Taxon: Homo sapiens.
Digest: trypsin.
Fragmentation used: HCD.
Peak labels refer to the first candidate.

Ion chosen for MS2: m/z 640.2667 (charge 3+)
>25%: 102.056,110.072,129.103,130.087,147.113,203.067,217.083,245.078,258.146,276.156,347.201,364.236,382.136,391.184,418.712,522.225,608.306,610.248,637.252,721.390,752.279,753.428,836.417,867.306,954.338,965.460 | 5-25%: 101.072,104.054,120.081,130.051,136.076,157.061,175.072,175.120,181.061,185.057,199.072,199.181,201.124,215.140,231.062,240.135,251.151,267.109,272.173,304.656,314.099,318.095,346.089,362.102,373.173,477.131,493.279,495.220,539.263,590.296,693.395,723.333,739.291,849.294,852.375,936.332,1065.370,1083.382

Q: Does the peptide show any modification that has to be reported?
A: Negative.

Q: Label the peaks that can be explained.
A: 147.11 y1 +K, 276.16 y2 +E, 391.18 y3 +D, 522.23 y4 +M, 637.25 y5 +D, 752.28 y6 +D, 867.31 y7 +D, 954.34 y8 +S, 1083.38 y9 +E, 364.24 b3 +LLH, 493.28 b4 +E, 608.31 b5 +D, 304.66 b5++, 721.39 b6 +L, 836.42 b7 +D, 418.71 b7++, 965.46 b8 +E, 129.10 y1-H2O, 130.09 y1-NH3, 258.15 y2-H2O, 373.17 y3-H2O, 849.29 y7-H2O, 936.33 y8-H2O, 1065.37 y9-H2O, 590.30 b5-H2O, 199.18 a2, 693.40 a6, 175.07 internal SD-CO, 185.06 internal SD-H2O, 199.07 internal ES-H2O, 203.07 internal SD, 217.08 internal ES, 231.06 internal DD, 245.08 internal ED, 251.15 internal LH, 267.11 internal HE, 318.10 internal SDD, 346.09 internal DDD, 362.10 internal DDM, 382.14 internal HED, 477.13 internal DDDM, 495.22 internal LHED, 102.06 imm. E, 104.05 imm. M, 110.07 imm. H

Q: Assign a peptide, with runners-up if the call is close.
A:
- LLHEDLDESDDDMDEK	99%

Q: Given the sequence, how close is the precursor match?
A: With a calculated m/z of 640.2668, the error comes to -0.2 ppm.